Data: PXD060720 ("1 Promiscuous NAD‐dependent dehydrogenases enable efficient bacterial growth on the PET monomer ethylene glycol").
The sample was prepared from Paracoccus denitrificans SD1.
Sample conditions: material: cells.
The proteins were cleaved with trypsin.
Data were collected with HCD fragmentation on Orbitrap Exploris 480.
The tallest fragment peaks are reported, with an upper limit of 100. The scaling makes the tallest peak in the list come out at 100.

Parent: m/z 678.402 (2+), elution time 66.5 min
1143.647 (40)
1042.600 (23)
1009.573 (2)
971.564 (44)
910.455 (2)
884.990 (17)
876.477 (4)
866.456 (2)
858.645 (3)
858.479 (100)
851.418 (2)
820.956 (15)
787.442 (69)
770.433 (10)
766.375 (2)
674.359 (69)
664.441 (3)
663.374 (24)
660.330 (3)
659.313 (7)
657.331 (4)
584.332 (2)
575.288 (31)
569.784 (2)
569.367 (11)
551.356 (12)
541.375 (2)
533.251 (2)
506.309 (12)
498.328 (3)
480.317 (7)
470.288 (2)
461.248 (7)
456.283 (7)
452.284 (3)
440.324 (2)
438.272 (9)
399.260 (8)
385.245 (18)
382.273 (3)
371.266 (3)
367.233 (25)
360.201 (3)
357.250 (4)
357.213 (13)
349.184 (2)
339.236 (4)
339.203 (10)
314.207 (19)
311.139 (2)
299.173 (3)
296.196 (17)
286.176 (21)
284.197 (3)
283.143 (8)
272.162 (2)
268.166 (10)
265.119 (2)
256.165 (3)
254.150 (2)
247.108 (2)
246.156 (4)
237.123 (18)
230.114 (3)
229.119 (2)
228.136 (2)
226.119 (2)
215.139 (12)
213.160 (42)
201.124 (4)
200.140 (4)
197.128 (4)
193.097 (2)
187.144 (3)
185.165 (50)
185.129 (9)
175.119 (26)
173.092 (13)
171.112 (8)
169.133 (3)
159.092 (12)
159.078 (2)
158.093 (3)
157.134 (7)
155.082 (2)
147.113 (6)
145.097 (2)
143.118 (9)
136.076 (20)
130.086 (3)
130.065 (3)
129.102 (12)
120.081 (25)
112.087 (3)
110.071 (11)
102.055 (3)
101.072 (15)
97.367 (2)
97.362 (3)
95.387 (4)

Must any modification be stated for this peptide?
No, there is none to report.

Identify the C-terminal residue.
Arginine, i.e. R.

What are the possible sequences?
1. VLTALAIVNTNAR - 99%

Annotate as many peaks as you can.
{"imm(R-NH3)": 112.09, "internal TA-CO": 145.10, "internal TA-H2O": 155.08, "internal AL-CO": 157.13, "y1-NH3": 158.09, "internal TA": 173.09, "y1": 175.12, "internal AL": 185.13, "a2": 185.17, "internal LT-CO": 187.14, "internal LT-H2O": 197.13, "b2": 213.16, "internal LT": 215.14, "y2": 246.16, "internal ALA": 256.17, "internal LTA-H2O": 268.17, "internal AIV": 284.20, "internal LTA": 286.18, "b3-H2O": 296.20, "b3": 314.21, "internal TALA": 357.21, "a4": 357.25, "y3": 360.20, "b4-H2O": 367.23, "b4": 385.25, "internal LTAL": 399.26, "y4": 461.25, "b5-H2O": 480.32, "b5": 498.33, "b6-H2O": 551.36, "b6": 569.37, "y5": 575.29, "y6-NH3": 657.33, "b7-H2O": 664.44, "y6": 674.36, "y7": 787.44, "y8": 858.48, "y9": 971.56, "y10": 1042.60, "y11": 1143.65}

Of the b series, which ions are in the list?
b2, b3, b4, b5 and b6.

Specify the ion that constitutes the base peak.
m/z 858.479: y8, the last 8 residues (AIVNTNAR), charge 1+.

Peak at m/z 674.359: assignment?
Assignment for m/z 674.359: y6, i.e. the last 6 residues (VNTNAR), charge 1+.

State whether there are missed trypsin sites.
No, none.